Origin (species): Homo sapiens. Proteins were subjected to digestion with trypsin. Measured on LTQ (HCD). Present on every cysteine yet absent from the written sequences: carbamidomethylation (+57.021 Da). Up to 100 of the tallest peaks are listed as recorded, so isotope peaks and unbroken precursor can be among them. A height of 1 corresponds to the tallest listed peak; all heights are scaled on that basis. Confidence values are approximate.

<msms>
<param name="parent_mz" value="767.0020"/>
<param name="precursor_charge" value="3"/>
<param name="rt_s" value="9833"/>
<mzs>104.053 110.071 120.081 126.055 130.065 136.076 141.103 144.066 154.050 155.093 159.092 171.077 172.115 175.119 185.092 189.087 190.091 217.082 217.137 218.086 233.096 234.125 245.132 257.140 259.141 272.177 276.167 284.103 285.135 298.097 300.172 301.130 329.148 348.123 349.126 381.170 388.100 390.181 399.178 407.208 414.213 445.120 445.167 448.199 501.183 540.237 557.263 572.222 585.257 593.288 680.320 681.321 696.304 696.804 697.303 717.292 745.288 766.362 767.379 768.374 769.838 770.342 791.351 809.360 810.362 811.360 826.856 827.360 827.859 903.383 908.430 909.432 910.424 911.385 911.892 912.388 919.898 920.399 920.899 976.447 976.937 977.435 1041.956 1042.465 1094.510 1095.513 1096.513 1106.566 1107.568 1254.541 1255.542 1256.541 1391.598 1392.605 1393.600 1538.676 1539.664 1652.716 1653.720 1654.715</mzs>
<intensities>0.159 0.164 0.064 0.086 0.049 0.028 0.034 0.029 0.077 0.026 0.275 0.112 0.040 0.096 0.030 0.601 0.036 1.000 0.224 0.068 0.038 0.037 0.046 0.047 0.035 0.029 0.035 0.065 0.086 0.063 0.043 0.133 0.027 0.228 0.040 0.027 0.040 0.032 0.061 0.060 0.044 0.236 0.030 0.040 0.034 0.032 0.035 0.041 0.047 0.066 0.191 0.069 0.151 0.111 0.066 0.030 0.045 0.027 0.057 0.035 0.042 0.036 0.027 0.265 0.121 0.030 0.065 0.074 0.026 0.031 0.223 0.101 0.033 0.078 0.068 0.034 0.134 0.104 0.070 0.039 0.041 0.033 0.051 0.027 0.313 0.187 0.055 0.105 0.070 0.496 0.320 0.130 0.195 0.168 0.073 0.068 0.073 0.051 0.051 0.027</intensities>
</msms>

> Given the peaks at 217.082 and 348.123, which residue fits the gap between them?
They sit 131.041 apart, and that matches methionine (M) (residue mass 131.040).

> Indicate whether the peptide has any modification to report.
No.

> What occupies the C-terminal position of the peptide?
R, arginine.

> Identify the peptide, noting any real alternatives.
{"SEMIWNFHCWVESWMTR": "99%"}

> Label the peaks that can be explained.
175.12 [y1], 276.17 [y2], 407.21 [y3], 593.29 [y4], 680.32 [y5], 809.36 [y6], 1094.51 [y8], 1254.54 [y9], 1538.68 [y11], 769.84 [y11^2+], 1652.72 [y12], 826.86 [y12^2+], 919.90 [y13^2+], 976.45 [y14^2+], 1041.96 [y15^2+], 217.08 [b2], 348.12 [b3], 259.14 [y2-17], 390.18 [y3-17], 791.35 [y6-18], 911.39 [y13-17^2+], 189.09 [a2], 217.14 [int. MI-28], 233.10 [int. MT], 245.13 [int. MI], 257.14 [int. FH-28], 272.18 [int. IW-28], 285.14 [int. FH], 298.10 [int. HC], 300.17 [int. IW], 301.13 [int. WN], 399.18 [int. NFH], 414.21 [int. IWN], 445.17 [int. FHC], 448.20 [int. WNF], 585.26 [int. WNFH], 104.05 [Imm-M], 110.07 [Imm-H], 120.08 [Imm-F], 159.09 [Imm-W], 190.09 [a2 M+1], 218.09 [b2 M+1], 349.13 [b3 M+1], 681.32 [y5 M+1], 770.34 [y11^2+ M+1], 810.36 [y6 M+1], 811.36 [y6 M+2], 827.36 [y12^2+ M+1], 827.86 [y12^2+ M+2], 911.89 [y13-17^2+ M+1], 912.39 [y13-17^2+ M+2], 920.40 [y13^2+ M+1], 920.90 [y13^2+ M+2], 976.94 [y14^2+ M+1], 977.44 [y14^2+ M+2], 1042.47 [y15^2+ M+1], 1095.51 [y8 M+1], 1096.51 [y8 M+2], 1255.54 [y9 M+1], 1256.54 [y9 M+2], 1539.66 [y11 M+1], 1653.72 [y12 M+1], 1654.72 [y12 M+2]

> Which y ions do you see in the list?
y1, y2, y3, y4, y5, y6, y8, y9, y11, y12, y13, y14 and y15.